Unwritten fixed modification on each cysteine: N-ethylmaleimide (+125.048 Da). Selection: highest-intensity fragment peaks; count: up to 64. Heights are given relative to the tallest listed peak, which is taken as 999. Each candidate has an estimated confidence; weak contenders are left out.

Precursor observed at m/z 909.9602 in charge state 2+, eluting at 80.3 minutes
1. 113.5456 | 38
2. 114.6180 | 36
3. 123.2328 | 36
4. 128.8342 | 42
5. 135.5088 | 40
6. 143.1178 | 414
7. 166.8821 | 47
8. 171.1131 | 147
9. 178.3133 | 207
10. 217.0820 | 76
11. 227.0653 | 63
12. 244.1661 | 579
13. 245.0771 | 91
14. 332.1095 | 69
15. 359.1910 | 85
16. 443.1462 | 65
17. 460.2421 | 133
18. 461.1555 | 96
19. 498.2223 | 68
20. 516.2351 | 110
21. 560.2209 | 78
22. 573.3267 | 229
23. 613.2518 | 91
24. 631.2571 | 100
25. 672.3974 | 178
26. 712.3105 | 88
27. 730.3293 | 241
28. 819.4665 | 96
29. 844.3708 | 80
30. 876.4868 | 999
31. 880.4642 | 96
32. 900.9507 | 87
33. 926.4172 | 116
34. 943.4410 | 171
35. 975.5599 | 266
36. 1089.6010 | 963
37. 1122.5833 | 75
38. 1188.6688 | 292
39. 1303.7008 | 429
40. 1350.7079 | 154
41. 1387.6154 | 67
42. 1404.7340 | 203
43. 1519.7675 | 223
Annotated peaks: 244.1661 -> y2, 359.1910 -> y3, 460.2421 -> y4, 573.3267 -> y5, 672.3974 -> y6, 819.4665 -> y7, 876.4868 -> y8, 975.5599 -> y9, 1089.6010 -> y10, 1188.6688 -> y11, 1303.7008 -> y12, 1404.7340 -> y13, 1519.7675 -> y14, 171.1131 -> b2, 516.2351 -> b5, 631.2571 -> b6, 730.3293 -> b7, 844.3708 -> b8, 943.4410 -> b9, 498.2223 -> b5-H2O, 613.2518 -> b6-H2O, 712.3105 -> b7-H2O, 926.4172 -> b9-NH3, 143.1178 -> a2, 900.9507 -> p-H2O++, 217.0820 -> internal-DT, 227.0653 -> internal-ED-H2O, 245.0771 -> internal-ED, 332.1095 -> internal-DTD, 461.1555 -> internal-EDTD
Best hit: GIEDTDVNVGFVLTDPK
Conf.: 99%
PTMs: none | Theoretical neutral mass: 1817.9047 Da | Share of listed intensity explained: 87% | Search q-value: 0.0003 | Measured neutral mass: 1817.906 Da

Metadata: Species in the dataset: Yarrowia lipolytica and Rhodotorula toruloides. Sample details: strain: IFO0880; material: cells; method: label-free data-dependent acquisition, Orbitrap Fusion Lumos. The peptides come from proteins digested with trypsin. Fragmentation type: HCD.